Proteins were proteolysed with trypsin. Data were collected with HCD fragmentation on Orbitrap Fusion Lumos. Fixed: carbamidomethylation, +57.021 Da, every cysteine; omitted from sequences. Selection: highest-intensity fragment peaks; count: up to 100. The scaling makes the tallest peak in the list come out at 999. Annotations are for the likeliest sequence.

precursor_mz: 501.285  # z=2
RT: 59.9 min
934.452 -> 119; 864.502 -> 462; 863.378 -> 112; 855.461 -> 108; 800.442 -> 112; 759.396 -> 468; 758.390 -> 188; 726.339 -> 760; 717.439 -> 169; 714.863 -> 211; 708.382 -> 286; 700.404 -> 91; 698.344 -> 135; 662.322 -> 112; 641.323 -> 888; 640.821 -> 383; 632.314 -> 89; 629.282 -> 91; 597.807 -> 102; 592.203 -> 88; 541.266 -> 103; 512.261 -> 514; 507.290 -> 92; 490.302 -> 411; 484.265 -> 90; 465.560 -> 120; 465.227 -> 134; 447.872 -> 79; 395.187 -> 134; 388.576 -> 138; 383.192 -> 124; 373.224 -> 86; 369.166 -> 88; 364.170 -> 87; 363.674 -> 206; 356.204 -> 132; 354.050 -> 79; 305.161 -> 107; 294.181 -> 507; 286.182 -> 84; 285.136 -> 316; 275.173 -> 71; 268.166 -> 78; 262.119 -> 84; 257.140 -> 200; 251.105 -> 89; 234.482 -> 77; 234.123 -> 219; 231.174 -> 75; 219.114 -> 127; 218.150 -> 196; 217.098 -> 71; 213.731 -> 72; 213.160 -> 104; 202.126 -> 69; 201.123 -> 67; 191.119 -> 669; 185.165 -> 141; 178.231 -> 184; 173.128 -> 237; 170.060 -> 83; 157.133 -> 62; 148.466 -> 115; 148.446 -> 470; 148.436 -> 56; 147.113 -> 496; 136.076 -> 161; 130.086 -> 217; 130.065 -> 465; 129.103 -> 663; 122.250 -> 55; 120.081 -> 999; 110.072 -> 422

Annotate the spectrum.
{"y1 +K": 147.113, "y2 +F": 294.181, "y4 +PV": 490.302, "y6 +QV": 717.439, "y7 +F": 864.502, "b2 +HF": 285.136, "b4 +QV": 512.261, "b5++ +P": 305.161, "b6 +V": 708.382, "b7 +F": 855.461, "y1-H2O": 129.103, "y1-NH3": 130.086, "y6-NH3": 700.404, "b3-H2O": 395.187, "a2": 257.140, "a4": 484.265, "imm H": 110.072, "imm F": 120.081}

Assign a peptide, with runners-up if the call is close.
HFQVPVFK
Confidence: 0.99